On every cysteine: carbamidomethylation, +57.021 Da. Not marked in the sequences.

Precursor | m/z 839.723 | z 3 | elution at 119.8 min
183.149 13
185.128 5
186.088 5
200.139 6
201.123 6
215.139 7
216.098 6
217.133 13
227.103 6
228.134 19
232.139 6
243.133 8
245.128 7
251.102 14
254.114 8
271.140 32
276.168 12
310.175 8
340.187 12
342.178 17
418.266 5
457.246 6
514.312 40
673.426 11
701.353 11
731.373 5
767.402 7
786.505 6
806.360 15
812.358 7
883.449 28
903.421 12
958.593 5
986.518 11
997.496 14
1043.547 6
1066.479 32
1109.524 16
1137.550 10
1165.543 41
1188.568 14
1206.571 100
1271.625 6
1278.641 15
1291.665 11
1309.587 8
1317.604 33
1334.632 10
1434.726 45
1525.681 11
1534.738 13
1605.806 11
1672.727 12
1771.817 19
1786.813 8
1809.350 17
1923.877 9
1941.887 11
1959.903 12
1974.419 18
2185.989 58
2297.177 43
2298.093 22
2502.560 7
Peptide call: DYPLELFMAQCYGNVSDPGKGR
Match probability: 0.60
What each peak is: 232.139: y2, 251.102: a2, 514.312: y5, 731.373: b6, 986.518: y10, 1309.587: y12, 1786.813: y16

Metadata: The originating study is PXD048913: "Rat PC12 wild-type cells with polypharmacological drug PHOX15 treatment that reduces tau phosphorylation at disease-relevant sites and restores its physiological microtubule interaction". Sample from Rattus norvegicus. Protease: trypsin. MS/MS acquired on Q Exactive.